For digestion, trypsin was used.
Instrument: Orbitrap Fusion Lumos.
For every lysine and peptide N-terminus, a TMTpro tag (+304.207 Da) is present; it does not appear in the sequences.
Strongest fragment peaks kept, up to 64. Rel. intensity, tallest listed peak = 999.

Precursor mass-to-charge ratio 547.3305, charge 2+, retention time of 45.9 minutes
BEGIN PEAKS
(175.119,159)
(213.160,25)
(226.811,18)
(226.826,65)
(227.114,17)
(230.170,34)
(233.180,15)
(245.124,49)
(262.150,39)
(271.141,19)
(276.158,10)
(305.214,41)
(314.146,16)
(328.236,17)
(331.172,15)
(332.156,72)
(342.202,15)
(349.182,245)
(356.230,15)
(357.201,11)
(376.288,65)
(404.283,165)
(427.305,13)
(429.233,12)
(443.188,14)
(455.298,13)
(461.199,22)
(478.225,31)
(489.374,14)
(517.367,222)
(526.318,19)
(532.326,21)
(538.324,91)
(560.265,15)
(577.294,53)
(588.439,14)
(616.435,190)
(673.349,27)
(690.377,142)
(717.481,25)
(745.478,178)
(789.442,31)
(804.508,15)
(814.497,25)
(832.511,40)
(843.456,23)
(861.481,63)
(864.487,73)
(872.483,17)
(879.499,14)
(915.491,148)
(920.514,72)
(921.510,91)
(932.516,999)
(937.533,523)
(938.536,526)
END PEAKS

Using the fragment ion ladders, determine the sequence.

The neutral mass calculated from the precursor m/z 547.3305 and charge 2+ is 1092.646 Da.

Take water plus a proton (19.018) as the start and read the y series from the C-terminus:
y1 175.119: +156.101 = R
y2 262.150: +87.031 = S
y3 349.182: +87.032 = S
y4 478.225: +129.043 = E
y5 577.294: +99.069 = V
y6 690.377: +113.083 = L/I
From the last y ion up to MH+: 403.28 = V with the terminal +304.21

Stepping through the b ions from the N-terminus, beginning from a proton (1.007):
b1 404.283: +403.276 = V with the terminal +304.21
b2 517.367: +113.084 = L/I
b3 616.435: +99.068 = V
b4 745.478: +129.043 = E
b5 832.511: +87.033 = S
Gap between the last b ion and the whole peptide (MH+, less water): 243.13 = possibly R + S

The spectrum matches VLVESSR, whose calculated mass is 1092.646 Da. The mass differences alone cannot distinguish L from I.

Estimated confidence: 99%
Peak assignments: {"y1": 175.119, "y2-NH3": 245.124, "y2": 262.150, "intact tag": 305.214, "y3-H2O": 331.172, "y3-NH3": 332.156, "int. LVE": 342.202, "y3": 349.182, "a1": 376.288, "b1": 404.283, "int. LVES": 429.233, "y4-NH3": 461.199, "y4": 478.225, "a2": 489.374, "b2": 517.367, "parent-H2O²⁺": 538.324, "y5-NH3": 560.265, "y5": 577.294, "a3": 588.439, "b3": 616.435, "y6-NH3": 673.349, "y6": 690.377, "a4": 717.481, "b4": 745.478, "b5-H2O": 814.497, "b5": 832.511}